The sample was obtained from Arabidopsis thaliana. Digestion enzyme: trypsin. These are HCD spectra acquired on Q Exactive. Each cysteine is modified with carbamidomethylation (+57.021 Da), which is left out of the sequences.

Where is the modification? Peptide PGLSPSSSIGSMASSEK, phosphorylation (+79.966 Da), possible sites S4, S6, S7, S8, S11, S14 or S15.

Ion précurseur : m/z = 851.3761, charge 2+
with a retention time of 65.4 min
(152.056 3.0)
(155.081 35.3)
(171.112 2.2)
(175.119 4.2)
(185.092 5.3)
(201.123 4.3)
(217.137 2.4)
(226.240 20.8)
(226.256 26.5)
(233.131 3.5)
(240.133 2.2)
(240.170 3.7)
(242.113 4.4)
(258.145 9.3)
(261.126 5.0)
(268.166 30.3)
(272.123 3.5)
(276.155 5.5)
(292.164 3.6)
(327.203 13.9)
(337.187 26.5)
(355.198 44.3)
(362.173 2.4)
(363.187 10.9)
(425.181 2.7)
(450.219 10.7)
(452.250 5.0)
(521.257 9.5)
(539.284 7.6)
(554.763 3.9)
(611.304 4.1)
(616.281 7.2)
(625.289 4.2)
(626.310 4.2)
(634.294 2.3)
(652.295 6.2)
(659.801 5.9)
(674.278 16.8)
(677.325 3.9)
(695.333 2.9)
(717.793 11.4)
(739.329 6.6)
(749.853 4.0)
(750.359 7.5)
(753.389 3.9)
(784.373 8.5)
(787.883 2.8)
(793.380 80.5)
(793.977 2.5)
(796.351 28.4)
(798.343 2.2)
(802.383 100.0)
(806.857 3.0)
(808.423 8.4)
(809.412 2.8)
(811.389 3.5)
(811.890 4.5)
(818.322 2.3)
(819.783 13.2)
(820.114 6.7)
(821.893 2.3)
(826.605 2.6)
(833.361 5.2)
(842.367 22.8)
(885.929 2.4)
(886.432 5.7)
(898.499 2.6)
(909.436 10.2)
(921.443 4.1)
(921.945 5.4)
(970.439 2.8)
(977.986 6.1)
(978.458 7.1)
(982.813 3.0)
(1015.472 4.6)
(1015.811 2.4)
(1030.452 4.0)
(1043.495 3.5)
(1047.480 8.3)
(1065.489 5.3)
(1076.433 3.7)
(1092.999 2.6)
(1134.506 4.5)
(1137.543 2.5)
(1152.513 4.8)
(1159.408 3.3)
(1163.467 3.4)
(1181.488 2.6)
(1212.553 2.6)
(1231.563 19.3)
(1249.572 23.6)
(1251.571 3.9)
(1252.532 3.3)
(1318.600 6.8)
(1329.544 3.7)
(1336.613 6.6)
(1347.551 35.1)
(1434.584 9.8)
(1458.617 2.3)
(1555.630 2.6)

When tested against b7 at 626.310 and y10 at 1076.433, the placement at S8 holds and the placement at S7 does not. When tested against b6 at 539.284, b7 at 626.310 and y10 at 1076.433, the placement at S8 holds and the placement at S6 does not. A fit to y7 at 739.329, y8 at 796.351 and y9 at 909.436 is obtained with S8 and not with S11. The residue carrying it is S8: PGLSPSSS[+79.9663]IGSMASSEK.

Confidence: 99%
What each peak is: 276.16 y2, 363.19 y3, 450.22 y4, 521.26 y5, 652.30 y6, 739.33 y7, 796.35 y8, 909.44 y9, 1076.43 y10, 1163.47 y11, 1347.55 y13, 674.28 y13 2+, 1434.58 y14, 717.79 y14 2+, 155.08 b2, 268.17 b3, 355.20 b4, 452.25 b5, 539.28 b6, 626.31 b7, 1181.49 b12, 1252.53 b13, 1555.63 b16, 258.15 y2-H2O, 978.46 y10-H3PO4, 1065.49 y11-H3PO4, 1152.51 y12-H3PO4, 1249.57 y13-H3PO4, 1329.54 y13-H2O, 625.29 y13-H3PO4 2+, 1336.61 y14-H3PO4, 337.19 b4-H2O, 695.33 b8-H3PO4, 808.42 b9-H3PO4, 240.17 a3, 327.20 a4, 802.38 prec-H3PO4 2+, 842.37 prec-H2O 2+, 171.11 int(GL), 185.09 int(SP), 201.12 int(LS), 272.12 int(SPS)